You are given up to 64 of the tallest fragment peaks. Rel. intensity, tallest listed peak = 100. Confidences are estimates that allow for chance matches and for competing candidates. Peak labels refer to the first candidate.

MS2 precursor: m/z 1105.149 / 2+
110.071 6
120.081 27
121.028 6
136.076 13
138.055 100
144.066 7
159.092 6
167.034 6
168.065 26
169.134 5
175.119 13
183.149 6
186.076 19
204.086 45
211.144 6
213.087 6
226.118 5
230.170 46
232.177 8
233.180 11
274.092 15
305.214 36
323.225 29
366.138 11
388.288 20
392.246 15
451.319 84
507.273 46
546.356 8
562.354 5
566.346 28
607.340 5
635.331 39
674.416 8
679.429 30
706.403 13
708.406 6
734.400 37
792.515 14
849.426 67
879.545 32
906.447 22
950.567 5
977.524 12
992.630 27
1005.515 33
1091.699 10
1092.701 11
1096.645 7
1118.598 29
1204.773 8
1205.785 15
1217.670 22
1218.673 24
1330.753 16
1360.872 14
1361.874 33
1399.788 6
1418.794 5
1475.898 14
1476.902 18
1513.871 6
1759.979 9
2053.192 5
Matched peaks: y1 at 451.319; y2 at 566.346; y3 at 679.429; y4 at 792.515; y5 at 879.545; y6 at 992.630; y7 at 1091.699; y7²⁺ at 546.356; y8 at 1204.773; y10 at 1360.872; y11 at 1475.898; b1 at 392.246; b2 at 507.273; b3 at 635.331; b4 at 734.400; b5 at 849.426; b6 at 906.447; b7 at 1005.515; b8 at 1118.598; b9 at 1217.670; b10 at 1330.753; a3 at 607.340; a4 at 706.403; a7 at 977.524; p-NH3²⁺ at 1096.645; intact tag at 305.214; y7 M+1 at 1092.701; b9 M+1 at 1218.673; y11 M+1 at 1476.902
What it could be:
- [TMTpro]-SDQVN[Deamidated]GVLVLSLLDK[TMTpro] (very high)
Mods: a TMTpro tag on the N-terminus, deamidation on N5 and a TMTpro tag on K15; Intensity explained: 57%; Bonds covered: 14 of 14; Protein: Caveolae-associated protein 1 (CAVIN1, Q6NZI2); Species: Homo sapiens; Observed mass: 2208.283 Da

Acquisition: This one is from Homo sapiens. Protease: trypsin. The fragmentation method was HCD, and the measurements were made on Orbitrap Exploris 480.